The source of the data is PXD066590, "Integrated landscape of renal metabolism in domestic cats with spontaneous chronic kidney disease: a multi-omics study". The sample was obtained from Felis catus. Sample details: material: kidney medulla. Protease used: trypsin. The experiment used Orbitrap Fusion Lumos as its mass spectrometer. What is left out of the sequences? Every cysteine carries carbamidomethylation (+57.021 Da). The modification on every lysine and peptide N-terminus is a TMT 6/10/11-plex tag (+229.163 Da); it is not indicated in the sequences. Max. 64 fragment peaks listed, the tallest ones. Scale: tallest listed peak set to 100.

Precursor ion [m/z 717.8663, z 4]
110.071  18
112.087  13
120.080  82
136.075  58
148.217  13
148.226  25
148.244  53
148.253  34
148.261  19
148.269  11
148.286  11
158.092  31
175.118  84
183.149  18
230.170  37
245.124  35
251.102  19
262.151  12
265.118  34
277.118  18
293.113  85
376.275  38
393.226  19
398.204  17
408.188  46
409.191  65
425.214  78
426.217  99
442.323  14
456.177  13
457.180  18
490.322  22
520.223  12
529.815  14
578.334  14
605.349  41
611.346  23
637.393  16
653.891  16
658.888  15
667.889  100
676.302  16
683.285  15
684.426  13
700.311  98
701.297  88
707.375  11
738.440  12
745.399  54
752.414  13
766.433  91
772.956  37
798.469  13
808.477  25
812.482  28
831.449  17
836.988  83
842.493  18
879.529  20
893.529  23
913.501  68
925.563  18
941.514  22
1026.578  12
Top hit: FIFEFIQNADTDQEPVPHLHEL 0.90
Formula: C130[13C]4H195N30[15N]O39
Calculated mass: 2867.4333 Da
Intensity explained: 21%
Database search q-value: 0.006
Protein: Peptidase M20 dimerisation domain-containing protein (PM20D1, A0ABI7XTH0)
Taxon: Felis catus
Measured neutral mass: 2867.436 Da
Peak assignments:
* 110.071 = immonium H
* 120.080 = immonium F
* 230.170 = tag ion
* 398.204 = y3
* 490.322 = b2
* 637.393 = b3
* 738.440 = a4
* 745.399 = y6
* 766.433 = b4
* 913.501 = b5
* 941.514 = y8
* 1026.578 = b6